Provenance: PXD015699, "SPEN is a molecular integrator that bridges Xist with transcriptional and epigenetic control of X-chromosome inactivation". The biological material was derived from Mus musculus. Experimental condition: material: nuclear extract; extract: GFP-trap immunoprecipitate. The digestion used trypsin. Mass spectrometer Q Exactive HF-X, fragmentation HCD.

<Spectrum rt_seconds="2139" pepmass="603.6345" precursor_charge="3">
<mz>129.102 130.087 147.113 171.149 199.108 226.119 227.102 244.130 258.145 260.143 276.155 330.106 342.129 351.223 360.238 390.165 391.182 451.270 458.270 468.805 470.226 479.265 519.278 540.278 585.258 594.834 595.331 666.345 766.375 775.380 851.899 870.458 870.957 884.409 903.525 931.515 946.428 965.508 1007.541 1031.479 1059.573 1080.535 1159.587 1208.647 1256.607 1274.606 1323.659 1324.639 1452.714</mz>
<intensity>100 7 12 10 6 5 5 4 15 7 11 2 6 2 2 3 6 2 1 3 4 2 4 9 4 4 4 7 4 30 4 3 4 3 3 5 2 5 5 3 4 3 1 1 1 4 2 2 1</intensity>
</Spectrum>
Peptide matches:
1) MKPEDKDWLFKDEK (very high, 99%)
PTMs: none
Elemental formula: C82H125N19O25S
Calculated mass: 1807.8815 Da
Cleavages seen: 9 of 13
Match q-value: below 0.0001
Source protein: Ankyrin repeat domain-containing protein 11 (Ankrd11, E9Q4F7)
Species: Mus musculus
Precursor neutral mass: 1807.882 Da
Order not shown by the fragments: M1-K2, P3-E4, D5-K6, W8-L9
Peak assignments:
- 129.102: y1-H2O+
- 130.087: y1-NH3+
- 147.113: y1+
- 258.145: y2-H2O+
- 260.143: b2+
- 276.155: y2+
- 342.129: int PED
- 391.182: y3+
- 470.226: int KPED
- 519.278: y4+
- 666.345: y5+
- 766.375: y12-H2O++
- 775.380: y12++
- 965.508: y7+
- 1080.535: y8+
- 1323.659: y10+